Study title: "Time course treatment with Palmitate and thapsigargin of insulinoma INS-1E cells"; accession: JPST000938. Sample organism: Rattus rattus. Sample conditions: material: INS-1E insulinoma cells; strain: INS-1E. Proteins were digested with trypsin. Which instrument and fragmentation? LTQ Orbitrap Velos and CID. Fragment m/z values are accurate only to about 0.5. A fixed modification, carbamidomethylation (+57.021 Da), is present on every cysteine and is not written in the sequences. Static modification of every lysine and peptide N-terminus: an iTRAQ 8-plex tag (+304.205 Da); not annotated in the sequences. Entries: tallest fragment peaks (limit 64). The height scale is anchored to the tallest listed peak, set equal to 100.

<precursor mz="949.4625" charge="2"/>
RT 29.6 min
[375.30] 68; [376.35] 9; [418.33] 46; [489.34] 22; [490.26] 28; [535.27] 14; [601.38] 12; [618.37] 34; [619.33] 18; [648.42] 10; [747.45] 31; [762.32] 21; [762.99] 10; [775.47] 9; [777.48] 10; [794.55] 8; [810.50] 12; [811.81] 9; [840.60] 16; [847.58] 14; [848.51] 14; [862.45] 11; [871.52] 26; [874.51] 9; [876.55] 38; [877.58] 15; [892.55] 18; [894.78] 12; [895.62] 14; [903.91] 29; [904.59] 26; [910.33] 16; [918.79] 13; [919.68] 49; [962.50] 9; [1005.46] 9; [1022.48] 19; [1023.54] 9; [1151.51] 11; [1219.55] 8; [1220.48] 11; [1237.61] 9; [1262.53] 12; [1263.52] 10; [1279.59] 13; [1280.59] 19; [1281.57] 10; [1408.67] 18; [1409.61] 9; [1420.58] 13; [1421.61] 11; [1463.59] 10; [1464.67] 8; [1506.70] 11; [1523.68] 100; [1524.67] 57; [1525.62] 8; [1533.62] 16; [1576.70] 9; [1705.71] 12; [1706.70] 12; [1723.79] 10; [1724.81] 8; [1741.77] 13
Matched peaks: y3 at 375.30 | y3+i at 376.35 | b1 at 418.33 | b2 at 489.34 | y4 at 490.26 | y5-H2O or b3-NH3 at 601.38 | b3 at 618.37 | y5 at 619.33 | b4 at 747.45 | b10²⁺ at 762.32 | y6 at 775.47 | a5 at 848.51 | b12²⁺ at 862.45 | b5 at 876.55 | b5+i at 877.58 | y8-NH3 at 1005.46 | y8 at 1022.48 | y8+i at 1023.54 | y9 at 1151.51 | y10-H2O or b8-NH3 at 1262.53 | b8 at 1279.59 | y10 at 1280.59 | y10+i at 1281.57 | b9 at 1408.67 | y11 at 1409.61 | y12-NH3 at 1463.59 | y12-NH3+i at 1464.67 | b10-NH3 at 1506.70 | b10 at 1523.68 | b10+i at 1524.67 | b12 at 1723.79 | b12+i at 1724.81
Rank 1: LAEEESCREDVTR
Match probability: 99%
Other possibilities: none
Modified residues: only the fixed ones | Formula: C69[13C]7H128N23[15N]O30S | Calculated monoisotopic mass: 1896.9154 Da | Precursor error: -2.6 ppm | Matched intensity: 61% | Bond coverage: 10 of 12 | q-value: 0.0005 | Protein match: Golgi apparatus protein 1 (Glg1, Q62638) | Position in protein: 104-116 | Neutral mass: 1896.910 Da | Order not shown by the fragments: S6-C7, V11-T12